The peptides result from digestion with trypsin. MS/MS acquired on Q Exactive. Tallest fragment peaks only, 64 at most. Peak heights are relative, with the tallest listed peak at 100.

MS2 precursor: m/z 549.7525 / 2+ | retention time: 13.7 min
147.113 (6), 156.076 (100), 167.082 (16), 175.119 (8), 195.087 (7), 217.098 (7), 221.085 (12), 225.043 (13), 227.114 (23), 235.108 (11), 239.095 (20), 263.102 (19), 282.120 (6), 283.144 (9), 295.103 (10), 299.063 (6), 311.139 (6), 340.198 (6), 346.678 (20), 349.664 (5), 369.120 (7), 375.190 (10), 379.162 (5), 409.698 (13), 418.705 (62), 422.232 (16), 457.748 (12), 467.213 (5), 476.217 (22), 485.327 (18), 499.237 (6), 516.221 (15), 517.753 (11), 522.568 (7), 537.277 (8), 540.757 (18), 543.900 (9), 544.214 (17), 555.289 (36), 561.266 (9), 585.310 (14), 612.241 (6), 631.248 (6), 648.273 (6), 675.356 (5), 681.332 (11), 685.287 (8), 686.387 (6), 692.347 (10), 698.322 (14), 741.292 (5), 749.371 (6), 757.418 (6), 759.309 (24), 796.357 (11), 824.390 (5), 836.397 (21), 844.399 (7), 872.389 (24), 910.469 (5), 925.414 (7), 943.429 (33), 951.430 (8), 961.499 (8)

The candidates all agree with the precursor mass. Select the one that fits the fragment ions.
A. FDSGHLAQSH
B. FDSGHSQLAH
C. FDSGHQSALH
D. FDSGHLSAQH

B: FDSGHSQLAH. Matches among the b and y ions: 13 for A, 18 for B, 15 for C and 13 for D.

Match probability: 99%
Ion assignments:
| m/z | ion |
|---|---|
| 156.076 | y1 |
| 195.087 | internal GH |
| 227.114 | y2 |
| 235.108 | a2 |
| 263.102 | b2 |
| 282.120 | internal SGH |
| 340.198 | y3 |
| 346.678 | y6^2+ |
| 375.190 | y7^2+ |
| 409.698 | y8-H2O^2+ |
| 418.705 | y8^2+ |
| 467.213 | y9-H2O^2+ |
| 476.217 | y9^2+ |
| 516.221 | a5 |
| 537.277 | y5-H2O |
| 544.214 | b5 |
| 555.289 | y5 |
| 631.248 | b6 |
| 692.347 | y6 |
| 741.292 | b7-H2O |
| 749.371 | y7 |
| 759.309 | b7 |
| 836.397 | y8 |
| 844.399 | a8 |
| 872.389 | b8 |
| 925.414 | b9-H2O |
| 943.429 | b9 |
| 951.430 | y9 |